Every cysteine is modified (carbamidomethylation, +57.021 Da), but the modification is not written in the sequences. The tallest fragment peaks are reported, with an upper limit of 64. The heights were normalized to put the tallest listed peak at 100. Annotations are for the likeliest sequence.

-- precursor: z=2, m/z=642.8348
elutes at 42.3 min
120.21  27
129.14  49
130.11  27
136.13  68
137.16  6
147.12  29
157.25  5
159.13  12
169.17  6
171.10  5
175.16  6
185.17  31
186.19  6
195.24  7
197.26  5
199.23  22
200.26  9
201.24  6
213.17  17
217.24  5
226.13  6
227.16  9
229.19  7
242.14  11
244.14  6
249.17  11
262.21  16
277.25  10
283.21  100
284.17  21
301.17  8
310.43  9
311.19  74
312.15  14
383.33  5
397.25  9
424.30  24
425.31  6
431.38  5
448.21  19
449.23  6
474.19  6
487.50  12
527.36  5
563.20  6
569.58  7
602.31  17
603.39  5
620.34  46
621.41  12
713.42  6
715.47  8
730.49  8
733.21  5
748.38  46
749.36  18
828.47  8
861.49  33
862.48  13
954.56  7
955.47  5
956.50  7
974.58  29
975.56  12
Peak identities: 129.14 = y_1-H2O | 136.13 = immonium Y | 147.12 = y_1 | 159.13 = immonium W | 244.14 = y_2-H2O | 262.21 = y_2 | 283.21 = a_2 | 311.19 = b_2 | 424.30 = b_3 | 425.31 = b_3 iso1 | 448.21 = y_3 | 449.23 = y_3 iso1 | 563.20 = y_4 | 602.31 = y_5-H2O | 603.39 = y_5-H2O iso1 | 620.34 = y_5 | 621.41 = y_5 iso1 | 730.49 = y_6-H2O | 748.38 = y_6 | 749.36 = y_6 iso1 | 861.49 = y_7 | 862.48 = y_7 iso1 | 956.50 = y_8-H2O | 974.58 = y_8 | 975.56 = y_8 iso1
Putative IDs:
* FYLIKGDWDK - 99%
Chemical formula: C63H89N13O16
Error: +0.0 ppm
Bond coverage: 8 of 9
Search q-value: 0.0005
Measured neutral mass: 1283.655 Da
Residues whose order the peaks leave open: F1-Y2

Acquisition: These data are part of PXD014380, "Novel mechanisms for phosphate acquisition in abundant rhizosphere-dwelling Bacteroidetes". The sample was prepared from Flavobacterium sp. 316. Sample conditions: strain: DSM2064 (UW101); treatment: phosphate replete; dose: 1.4 mM KH2PO4; medium: Minimal A medium with glucose. Peptides were generated by digestion with trypsin. The instrument was Orbitrap Fusion ETD. The fragment scans are low resolution (about ±0.5 m/z).